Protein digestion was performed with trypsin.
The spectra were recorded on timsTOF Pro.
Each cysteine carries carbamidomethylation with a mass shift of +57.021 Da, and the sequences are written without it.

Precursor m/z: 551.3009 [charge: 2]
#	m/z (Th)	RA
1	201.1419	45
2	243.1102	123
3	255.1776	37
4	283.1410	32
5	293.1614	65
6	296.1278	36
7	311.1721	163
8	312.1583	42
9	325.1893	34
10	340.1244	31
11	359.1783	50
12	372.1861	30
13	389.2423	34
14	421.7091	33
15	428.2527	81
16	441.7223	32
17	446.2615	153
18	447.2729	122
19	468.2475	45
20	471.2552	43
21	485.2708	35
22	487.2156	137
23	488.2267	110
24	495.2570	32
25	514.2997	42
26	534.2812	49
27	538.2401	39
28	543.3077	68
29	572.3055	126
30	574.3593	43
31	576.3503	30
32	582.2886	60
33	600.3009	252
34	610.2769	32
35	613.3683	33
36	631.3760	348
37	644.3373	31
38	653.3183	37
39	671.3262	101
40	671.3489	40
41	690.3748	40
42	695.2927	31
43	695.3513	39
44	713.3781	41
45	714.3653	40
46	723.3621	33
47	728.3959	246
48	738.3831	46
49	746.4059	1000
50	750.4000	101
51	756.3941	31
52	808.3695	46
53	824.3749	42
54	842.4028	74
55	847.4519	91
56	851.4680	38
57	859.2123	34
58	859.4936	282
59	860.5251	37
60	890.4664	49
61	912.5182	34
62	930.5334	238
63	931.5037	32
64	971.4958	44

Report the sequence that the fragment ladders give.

Neutral precursor mass: 1100.587 Da, from m/z 551.3009 at charge 2+.

y ions, from the C-terminus, starting at water plus a proton (19.018):
y 389.2423: +370.2245 = residues not identified by this step
y 446.2615: +57.0192 = G
y 574.3593: +128.0978 = K
y 631.3760: +57.0167 = G
y 746.4059: +115.0299 = D
y 859.4936: +113.0877 = L/I
y 930.5334: +71.0398 = A
From the final y ion to the full peptide (MH+): 171.06 = a gap (could be G + N, in either order)

b series (read from the N-terminus; start 1.007, a proton):
b 243.1102: +242.1029 = a gap (could be N + Q, in either order)
b 842.4028: +599.2926 = residues not identified by this step
From the last b ion to the whole peptide (MH+ - H2O): 241.18 = a gap (could be K + L/I, in either order)

b 842.4028 plus y 389.2423 differs from the neutral mass plus two protons by 129.04 = E

Reading, N- to C-terminus: [171.06]ALDGKGE[241.18] (unresolved stretches are given as masses). Each L may be isoleucine.

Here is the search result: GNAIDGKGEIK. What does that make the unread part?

171.06 Da is GN, whose residues add up to 171.064.
241.18 Da is IK, whose residues add up to 241.179.
The whole peptide comes to 1100.583 Da, against 1100.587 measured.

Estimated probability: 99%
Identified fragments:
243.1102,b3
389.2423,y3
421.7091,b9^2
428.2527,y4-18
446.2615,y4
574.3593,y5
613.3683,y6-18
631.3760,y6
695.3513,b8-18
728.3959,y7-18
746.4059,y7
842.4028,b9
859.4936,y8
912.5182,y9-18
930.5334,y9